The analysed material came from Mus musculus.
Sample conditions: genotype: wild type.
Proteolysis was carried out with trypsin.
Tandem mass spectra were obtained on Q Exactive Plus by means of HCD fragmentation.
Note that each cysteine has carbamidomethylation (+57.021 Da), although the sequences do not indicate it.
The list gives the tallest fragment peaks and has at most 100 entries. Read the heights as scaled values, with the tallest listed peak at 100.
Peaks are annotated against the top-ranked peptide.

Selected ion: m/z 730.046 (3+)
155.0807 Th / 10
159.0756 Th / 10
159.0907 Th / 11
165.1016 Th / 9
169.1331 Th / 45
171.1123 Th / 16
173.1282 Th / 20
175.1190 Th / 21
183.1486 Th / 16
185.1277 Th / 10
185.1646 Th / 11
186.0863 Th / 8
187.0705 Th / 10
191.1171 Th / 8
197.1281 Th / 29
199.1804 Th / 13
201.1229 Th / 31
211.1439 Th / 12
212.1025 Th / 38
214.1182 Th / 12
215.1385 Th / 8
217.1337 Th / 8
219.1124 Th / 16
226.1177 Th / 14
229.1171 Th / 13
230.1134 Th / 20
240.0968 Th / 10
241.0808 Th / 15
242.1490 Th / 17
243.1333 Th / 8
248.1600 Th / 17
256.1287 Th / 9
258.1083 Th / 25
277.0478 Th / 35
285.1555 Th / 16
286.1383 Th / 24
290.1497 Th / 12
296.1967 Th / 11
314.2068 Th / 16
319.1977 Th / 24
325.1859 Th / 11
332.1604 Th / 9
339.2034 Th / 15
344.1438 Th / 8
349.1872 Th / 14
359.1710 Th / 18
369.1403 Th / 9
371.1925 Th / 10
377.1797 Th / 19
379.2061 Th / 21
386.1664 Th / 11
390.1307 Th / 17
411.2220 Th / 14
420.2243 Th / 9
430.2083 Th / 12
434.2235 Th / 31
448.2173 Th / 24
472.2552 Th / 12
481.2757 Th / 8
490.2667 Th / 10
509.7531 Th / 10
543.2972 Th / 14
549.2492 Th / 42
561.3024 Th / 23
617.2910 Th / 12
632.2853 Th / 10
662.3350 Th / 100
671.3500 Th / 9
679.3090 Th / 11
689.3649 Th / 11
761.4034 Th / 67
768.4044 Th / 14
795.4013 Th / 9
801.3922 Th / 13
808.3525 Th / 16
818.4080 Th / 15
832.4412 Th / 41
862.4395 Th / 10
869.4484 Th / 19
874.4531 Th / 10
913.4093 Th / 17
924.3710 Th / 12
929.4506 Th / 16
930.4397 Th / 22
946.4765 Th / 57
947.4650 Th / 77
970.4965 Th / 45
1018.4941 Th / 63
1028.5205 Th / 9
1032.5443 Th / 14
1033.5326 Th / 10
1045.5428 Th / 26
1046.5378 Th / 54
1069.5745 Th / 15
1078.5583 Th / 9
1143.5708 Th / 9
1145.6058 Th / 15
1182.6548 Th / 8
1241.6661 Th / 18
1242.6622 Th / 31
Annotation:
248.1600,y2+ +TK
319.1977,y3+ +A
434.2235,y4+ +D
549.2492,y5+ +D
662.3350,y6+ +I
761.4034,y7+ +V
832.4412,y8+ +A
947.4650,y9+ +N(deam)
1046.5378,y10+ +V
1145.6058,y11+ +V
1242.6622,y12+ +P
159.0756,b2+ +AS
230.1134,b3+ +A
377.1797,b4+ +F
448.2173,b5+ +A
561.3024,b6+ +L
689.3649,b7+ +Q
818.4080,b8+ +E
946.4765,b9+ +Q
1241.6661,b12+ +PVV
930.4397,y9-NH3+
1028.5205,y10-H2O+
862.4395,y16-NH3++
212.1025,b3-H2O+
359.1710,b4-H2O+
430.2083,b5-H2O+
543.2972,b6-H2O+
671.3500,b7-H2O+
349.1872,a4+
420.2243,a5+
169.1331,int(PV-CO)
171.1123,int(AV)
185.1277,int(AL)
187.0705,int(N(deam)A)
191.1171,int(AF-CO)
197.1281,int(PV)
201.1229,int(ID-CO)
219.1124,int(AF)
226.1177,int(QP)
229.1171,int(ID)
240.0968,int(QE-H2O)
242.1490,int(LQ)
258.1083,int(QE)
286.1383,int(VN(deam)A)
290.1497,int(AFA)
296.1967,int(PVV)
325.1859,int(QPV)
344.1438,int(IDD)
371.1925,int(LQE)
386.1664,int(QEQ)
411.2220,int(PVVN(deam))
Candidate sequences:
  ASAFALQEQPVVN(deam)AVIDDATK (confidence 99%)
PTMs: deamidation on N13 | Molecular formula: C96H154N24O34 | Monoisotopic mass: 2187.1059 Da | Backbone bonds with an ion: 18 of 20 | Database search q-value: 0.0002 | Measured neutral mass: 2187.116 Da